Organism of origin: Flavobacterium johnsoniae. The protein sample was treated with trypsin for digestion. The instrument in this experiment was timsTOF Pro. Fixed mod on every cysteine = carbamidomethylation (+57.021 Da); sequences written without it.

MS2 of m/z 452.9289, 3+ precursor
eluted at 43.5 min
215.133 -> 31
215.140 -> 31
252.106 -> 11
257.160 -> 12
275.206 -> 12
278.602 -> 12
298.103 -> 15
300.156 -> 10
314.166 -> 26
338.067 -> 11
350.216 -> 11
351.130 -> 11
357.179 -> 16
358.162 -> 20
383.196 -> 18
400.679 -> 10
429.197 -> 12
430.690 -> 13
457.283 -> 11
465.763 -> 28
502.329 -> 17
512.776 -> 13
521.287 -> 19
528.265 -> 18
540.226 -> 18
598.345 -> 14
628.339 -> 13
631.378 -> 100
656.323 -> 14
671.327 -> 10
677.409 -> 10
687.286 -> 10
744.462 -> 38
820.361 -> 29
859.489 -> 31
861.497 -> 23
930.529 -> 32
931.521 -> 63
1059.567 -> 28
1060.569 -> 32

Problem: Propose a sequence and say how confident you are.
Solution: ALIEADIEVQKK [0.99]

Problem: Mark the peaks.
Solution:
275.206 y2+
300.156 ADI internal
357.179 EVQ internal
358.162 DIE internal
429.197 IEAD internal
465.763 y8++
502.329 y4+
521.287 y9-H2O++
631.378 y5+
744.462 y6+
859.489 y7+
930.529 y8+
1059.567 y9+
1060.569 y9+ isotope

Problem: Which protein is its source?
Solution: 30S ribosomal protein S1 (BKM63_18640, A0A1J7BQA8), residues 197 to 208; the same sequence is also encoded elsewhere (other genes: 1).